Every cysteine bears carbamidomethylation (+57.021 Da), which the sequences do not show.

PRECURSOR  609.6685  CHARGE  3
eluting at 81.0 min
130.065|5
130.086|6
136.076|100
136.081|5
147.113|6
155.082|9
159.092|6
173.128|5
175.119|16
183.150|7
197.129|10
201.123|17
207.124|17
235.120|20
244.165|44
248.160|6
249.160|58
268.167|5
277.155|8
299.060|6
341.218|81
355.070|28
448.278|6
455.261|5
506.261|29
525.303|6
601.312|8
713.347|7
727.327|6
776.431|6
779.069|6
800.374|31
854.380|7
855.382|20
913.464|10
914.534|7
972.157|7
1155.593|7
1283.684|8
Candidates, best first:
- LYGPIKELLSEENPPK 0.99
PTMs: none
Elemental formula: C84H135N19O26
Precursor error: +0.6 ppm
Bonds covered: 10 of 15
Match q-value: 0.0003
Protein's organism: Cajanus cajan
What each peak is:
130.086: y1-NH3
136.076: imm(Y)
147.113: y1
155.082: internal GP
173.128: internal LS-CO
201.123: internal LS
244.165: y2
249.160: a2
268.167: internal GPI
277.155: b2
341.218: y3
455.261: y4
713.347: y6
800.374: y7
913.464: y8
914.534: b8
1155.593: y10
1283.684: y11

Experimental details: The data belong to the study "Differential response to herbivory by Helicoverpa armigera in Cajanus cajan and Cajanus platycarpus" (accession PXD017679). The sample analysed here came from Cajanus cajan. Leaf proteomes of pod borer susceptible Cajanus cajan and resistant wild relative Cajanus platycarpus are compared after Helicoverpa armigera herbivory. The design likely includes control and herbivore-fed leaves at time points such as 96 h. Conditions of this sample: material: leaf. Enzyme: trypsin. Instrument = Q Exactive HF.